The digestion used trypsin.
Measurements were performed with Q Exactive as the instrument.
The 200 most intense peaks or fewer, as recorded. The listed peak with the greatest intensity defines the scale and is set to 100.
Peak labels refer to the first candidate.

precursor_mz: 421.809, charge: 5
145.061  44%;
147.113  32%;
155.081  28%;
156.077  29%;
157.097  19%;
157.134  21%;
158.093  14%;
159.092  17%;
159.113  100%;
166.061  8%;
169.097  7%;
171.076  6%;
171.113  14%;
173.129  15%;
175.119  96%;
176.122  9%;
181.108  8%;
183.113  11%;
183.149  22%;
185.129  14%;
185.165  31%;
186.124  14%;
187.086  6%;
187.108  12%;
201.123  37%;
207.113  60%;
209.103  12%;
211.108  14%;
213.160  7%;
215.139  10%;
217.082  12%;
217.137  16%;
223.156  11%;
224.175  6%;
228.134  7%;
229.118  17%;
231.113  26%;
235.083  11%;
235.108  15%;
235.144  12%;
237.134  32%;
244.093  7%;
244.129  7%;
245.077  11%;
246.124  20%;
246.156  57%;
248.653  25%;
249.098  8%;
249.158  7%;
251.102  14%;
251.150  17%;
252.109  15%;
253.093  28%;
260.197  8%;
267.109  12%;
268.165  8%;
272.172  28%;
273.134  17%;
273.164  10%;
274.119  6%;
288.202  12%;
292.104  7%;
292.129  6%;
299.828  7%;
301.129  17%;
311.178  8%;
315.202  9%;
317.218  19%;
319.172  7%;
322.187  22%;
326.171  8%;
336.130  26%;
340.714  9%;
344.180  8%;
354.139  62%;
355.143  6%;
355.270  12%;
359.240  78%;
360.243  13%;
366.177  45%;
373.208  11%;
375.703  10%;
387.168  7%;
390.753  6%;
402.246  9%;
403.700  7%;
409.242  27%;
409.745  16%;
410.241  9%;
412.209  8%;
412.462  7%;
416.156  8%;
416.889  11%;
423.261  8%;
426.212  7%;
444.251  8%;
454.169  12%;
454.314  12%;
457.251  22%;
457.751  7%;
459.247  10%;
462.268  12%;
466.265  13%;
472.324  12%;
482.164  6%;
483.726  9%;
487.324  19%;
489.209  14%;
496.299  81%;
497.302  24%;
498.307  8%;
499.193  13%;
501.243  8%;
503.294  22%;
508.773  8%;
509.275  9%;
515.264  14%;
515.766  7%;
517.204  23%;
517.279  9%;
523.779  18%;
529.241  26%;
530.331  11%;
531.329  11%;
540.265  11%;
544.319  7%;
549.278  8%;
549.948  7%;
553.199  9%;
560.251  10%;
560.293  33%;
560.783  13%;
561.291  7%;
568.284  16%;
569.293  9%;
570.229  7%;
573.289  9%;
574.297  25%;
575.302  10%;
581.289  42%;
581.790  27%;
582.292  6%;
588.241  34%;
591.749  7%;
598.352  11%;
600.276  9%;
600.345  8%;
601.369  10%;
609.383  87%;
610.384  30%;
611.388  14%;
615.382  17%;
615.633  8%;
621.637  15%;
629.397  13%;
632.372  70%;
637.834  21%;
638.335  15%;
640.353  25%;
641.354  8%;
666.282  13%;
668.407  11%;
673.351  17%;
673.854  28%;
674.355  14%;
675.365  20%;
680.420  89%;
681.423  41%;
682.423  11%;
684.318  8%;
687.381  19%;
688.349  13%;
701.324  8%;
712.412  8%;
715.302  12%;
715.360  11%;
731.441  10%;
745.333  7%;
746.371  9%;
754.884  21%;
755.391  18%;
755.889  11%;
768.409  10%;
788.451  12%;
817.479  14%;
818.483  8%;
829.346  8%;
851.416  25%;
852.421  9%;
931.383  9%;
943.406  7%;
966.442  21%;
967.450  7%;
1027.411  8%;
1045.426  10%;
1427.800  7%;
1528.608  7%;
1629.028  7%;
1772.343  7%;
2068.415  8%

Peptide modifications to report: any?
Nope.

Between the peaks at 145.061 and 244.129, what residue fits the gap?
A difference of 99.068 is observed; it matches valine (V), residue mass 99.068.

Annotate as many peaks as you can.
{"175.12": "y1+", "246.16": "y2+", "359.24": "y3+", "496.30": "y4+", "248.65": "y4++", "609.38": "y5+", "680.42": "y6+", "340.71": "y6++", "817.48": "y7+", "409.24": "y7++", "273.16": "y7+++", "466.27": "y8++", "311.18": "y8+++", "523.78": "y9++", "581.29": "y10++", "637.83": "y11++", "673.35": "y12++", "754.88": "y13++", "549.28": "y14+++", "145.06": "b2+", "244.13": "b3+", "158.09": "y1-NH3+", "515.26": "y9-NH3++", "746.37": "y13-NH3++", "322.19": "internal HAL", "336.13": "internal TDH-H2O", "354.14": "internal TDH", "416.16": "internal DHY", "459.25": "internal HALH", "482.16": "internal DDNH", "517.20": "internal TDHY", "176.12": "y1+ isotope", "249.16": "y4++ isotope", "355.14": "internal TDH isotope", "360.24": "y3+ isotope", "409.75": "y7++ isotope", "497.30": "y4+ isotope", "498.31": "y4+ 2nd isotope", "515.77": "y9-NH3++ isotope", "581.79": "y10++ isotope", "582.29": "y10++ 2nd isotope", "610.38": "y5+ isotope", "611.39": "y5+ 2nd isotope", "638.34": "y11++ isotope", "681.42": "y6+ isotope", "682.42": "y6+ 2nd isotope", "755.39": "y13++ isotope", "755.89": "y13++ 2nd isotope", "818.48": "y7+ isotope"}

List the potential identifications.
- SGVTDHYALDDNHALHLAR: 0.99

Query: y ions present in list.
y1, y2, y3, y4, y5, y6, y7, y8, y9, y10, y11, y12, y13 and y14.

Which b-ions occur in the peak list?
b2 and b3.

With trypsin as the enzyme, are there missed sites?
None were missed.

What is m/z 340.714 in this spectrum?
m/z 340.714 is identified as y6++, representing the last 6 residues (ALHLAR), charge 2+.